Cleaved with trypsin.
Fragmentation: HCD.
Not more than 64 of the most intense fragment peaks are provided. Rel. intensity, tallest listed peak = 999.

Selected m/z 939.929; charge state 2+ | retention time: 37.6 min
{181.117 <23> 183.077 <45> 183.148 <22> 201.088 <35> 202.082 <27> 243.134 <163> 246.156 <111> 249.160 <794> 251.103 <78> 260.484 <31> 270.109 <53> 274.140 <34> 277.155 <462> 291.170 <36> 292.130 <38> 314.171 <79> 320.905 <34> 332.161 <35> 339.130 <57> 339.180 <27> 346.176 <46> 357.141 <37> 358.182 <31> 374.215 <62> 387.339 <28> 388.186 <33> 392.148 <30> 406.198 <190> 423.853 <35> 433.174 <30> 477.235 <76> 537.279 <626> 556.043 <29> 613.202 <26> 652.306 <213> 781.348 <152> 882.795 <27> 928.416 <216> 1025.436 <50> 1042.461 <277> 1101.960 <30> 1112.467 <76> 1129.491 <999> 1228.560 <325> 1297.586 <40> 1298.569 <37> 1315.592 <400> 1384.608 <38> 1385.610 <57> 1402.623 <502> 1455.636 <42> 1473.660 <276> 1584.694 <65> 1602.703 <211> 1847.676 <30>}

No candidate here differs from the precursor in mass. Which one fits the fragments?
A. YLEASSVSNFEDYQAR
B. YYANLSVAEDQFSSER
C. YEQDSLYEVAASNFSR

A - YLEASSVSNFEDYQAR.

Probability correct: 99%
Explained peaks:
mz,ion
1129.491,y9
249.160,a2
537.279,y4
1402.623,y12
277.155,b2
1315.592,y11
1228.560,y10
1042.461,y8
1473.660,y13
928.416,y7
652.306,y5
1602.703,y14
406.198,b3
243.134,int LE
781.348,y6
246.156,y2
314.171,int LEA
477.235,b4
1112.467,y9-NH3
1584.694,y14-H2O
374.215,y3
1385.610,y12-NH3
1025.436,y8-NH3
183.077,int EA-H2O
1297.586,y11-H2O
292.130,int YQ
1384.608,y12-H2O
1298.569,y11-NH3
201.088,int EA
274.140,int SSV
388.186,b3-H2O
392.148,int FED
202.082,int SN